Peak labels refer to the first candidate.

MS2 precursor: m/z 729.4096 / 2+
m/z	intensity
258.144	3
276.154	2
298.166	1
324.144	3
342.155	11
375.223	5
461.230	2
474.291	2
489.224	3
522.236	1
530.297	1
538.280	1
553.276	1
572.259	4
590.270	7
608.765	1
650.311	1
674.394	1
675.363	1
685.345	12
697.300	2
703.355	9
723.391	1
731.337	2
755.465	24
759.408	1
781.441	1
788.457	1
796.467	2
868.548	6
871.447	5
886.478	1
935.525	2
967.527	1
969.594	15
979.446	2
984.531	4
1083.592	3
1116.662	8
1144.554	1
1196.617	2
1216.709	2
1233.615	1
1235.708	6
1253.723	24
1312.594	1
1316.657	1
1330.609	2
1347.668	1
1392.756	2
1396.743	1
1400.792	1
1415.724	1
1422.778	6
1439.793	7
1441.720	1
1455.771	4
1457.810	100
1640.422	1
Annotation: [(276.154, "y2 +EK"), (375.223, "y3 +V"), (474.291, "y4 +V"), (755.465, "y7 +PAL"), (868.548, "y8 +I"), (969.594, "y9 +T"), (1116.662, "y10 +F"), (1253.723, "y11 +H"), (1400.792, "y12 +F"), (342.155, "b3 +GFH"), (489.224, "b4 +F"), (590.270, "b5 +T"), (703.355, "b6 +I"), (871.447, "b8 +PA"), (984.531, "b9 +L"), (1083.592, "b10 +V"), (258.144, "y2-H2O"), (1235.708, "y11-H2O"), (324.144, "b3-H2O"), (572.259, "b5-H2O"), (685.345, "b6-H2O"), (461.230, "a4"), (675.363, "a6"), (1457.810, "parent")]
ID: GFHFTIPALVVEK [near certain, 99%]
Elemental formula: C71H108N16O17 | Theoretical neutral mass: 1456.8078 Da | Bonds covered: 10 of 12 | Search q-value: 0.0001 | Taxon: Mus musculus | Measured neutral mass: 1456.805 Da | Termini: one end was not made by the enzyme | Stretches of unproven order: P7-A8, E12-K13

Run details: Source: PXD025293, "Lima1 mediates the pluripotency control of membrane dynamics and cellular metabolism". The sample was taken from Mus musculus. The sample: treatment: proximity-dependent biotinylation of Lima1 interactors; extract: anti-biotin antibody enrichment of biotinylated peptides. enzyme=trypsin. The instrument in this experiment was timsTOF Pro. Processing: isotope clusters collapsed and converted to charge 1; other peaks left as measured.